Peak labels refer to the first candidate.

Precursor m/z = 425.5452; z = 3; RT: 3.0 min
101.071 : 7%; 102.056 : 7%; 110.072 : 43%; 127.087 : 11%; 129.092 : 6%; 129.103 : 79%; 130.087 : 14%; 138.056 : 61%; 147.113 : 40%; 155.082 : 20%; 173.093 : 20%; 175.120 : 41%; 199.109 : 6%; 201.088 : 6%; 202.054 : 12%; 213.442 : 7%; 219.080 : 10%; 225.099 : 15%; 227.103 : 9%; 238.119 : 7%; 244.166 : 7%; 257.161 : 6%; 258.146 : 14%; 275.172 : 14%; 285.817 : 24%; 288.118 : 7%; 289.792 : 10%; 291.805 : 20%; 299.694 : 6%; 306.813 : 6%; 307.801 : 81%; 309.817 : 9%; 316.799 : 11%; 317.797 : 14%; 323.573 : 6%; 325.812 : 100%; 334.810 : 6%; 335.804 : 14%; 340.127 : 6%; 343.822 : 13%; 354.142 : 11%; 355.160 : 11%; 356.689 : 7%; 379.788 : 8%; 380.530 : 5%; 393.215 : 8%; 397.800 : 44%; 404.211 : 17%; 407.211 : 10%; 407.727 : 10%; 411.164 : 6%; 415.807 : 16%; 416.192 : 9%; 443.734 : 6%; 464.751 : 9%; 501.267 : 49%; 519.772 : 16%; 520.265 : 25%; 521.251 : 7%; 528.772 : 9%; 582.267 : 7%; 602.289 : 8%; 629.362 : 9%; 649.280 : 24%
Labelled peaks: y1 +K at 147.113, y2 +Q at 275.172, y3 +E at 404.211, y4 +P at 501.267, y5 +K at 629.362, y7²⁺ +NA at 407.727, y8²⁺ +N at 464.751, y9²⁺ +Q at 528.772, y10²⁺ +M(ox) at 602.289, b2 +AM(ox) at 219.080, y1-H2O at 129.103, y1-NH3 at 130.087, y2-H2O at 257.161, y2-NH3 at 258.146, y9-H2O²⁺ at 519.772, y9-NH3²⁺ at 520.265, b2-CH4SO at 155.082, b6-CH4SO at 582.267, PEQ internal at 355.160, Imm-Q at 101.071, Imm-E at 102.056
Rank 1: AM(ox)QNNAKPEQK
Conf.: high, 99%
Mods: oxidation on M2
Calculated mass: 1273.6085 Da
Precursor mass error: +4.1 ppm
Share of listed intensity explained: 34%
Bonds covered: 9 of 10
From protein: Proteasomal ubiquitin receptor ADRM1 (ADRM1, Q16186)
Position in protein: 380-390

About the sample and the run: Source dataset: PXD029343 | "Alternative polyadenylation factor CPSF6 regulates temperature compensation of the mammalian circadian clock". The biological source of the sample is Homo sapiens. Conditions of this sample: strain: U-2 OS; material: cells. Peptides were generated by digestion with trypsin. Measured on Q Exactive HF (HCD).